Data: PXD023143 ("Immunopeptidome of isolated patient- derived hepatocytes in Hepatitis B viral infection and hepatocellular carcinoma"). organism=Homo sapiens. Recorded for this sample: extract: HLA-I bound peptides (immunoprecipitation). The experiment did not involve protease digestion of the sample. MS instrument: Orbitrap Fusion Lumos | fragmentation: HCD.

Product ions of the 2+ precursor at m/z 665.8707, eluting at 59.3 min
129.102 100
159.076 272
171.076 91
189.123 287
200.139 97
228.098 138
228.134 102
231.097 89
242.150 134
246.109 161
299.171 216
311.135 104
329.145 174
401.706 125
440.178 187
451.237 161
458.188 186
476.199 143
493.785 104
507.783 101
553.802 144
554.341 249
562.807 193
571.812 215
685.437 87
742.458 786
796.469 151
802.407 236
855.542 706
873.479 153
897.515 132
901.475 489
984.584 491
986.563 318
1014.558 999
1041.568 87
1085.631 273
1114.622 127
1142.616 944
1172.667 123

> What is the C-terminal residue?
A, that is, alanine.

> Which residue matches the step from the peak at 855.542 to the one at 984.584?
The step is 129.042; glutamate (E) has residue mass 129.043 and matches it.

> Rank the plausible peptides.
TGSTEIGRVIQVA
Posterior probability: 99%
Not ruled out: none in contention

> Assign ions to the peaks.
159.076,b2
189.123,y2
200.139,internal-QV-CO
228.098,b3-H2O
228.134,internal-QV
231.097,internal-TE
242.150,internal-IQ
246.109,b3
299.171,y3-H2O
329.145,b4-H2O
401.706,b8++
451.237,b9++
458.188,b5-H2O
476.199,b5
507.783,b10++
562.807,b11-H2O++
571.812,b11++
685.437,y6
742.458,y7
802.407,b8
855.542,y8
873.479,a9
901.475,b9
984.584,y9
986.563,a10
1014.558,b10
1085.631,y10
1114.622,a11
1142.616,b11
1172.667,y11

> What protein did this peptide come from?
Aldehyde dehydrogenase, mitochondrial (ALDH2, P05091), residues 261 to 273.

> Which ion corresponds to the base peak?
m/z 1014.558 = b10; the first 10 residues (TGSTEIGRVI), charge 1+.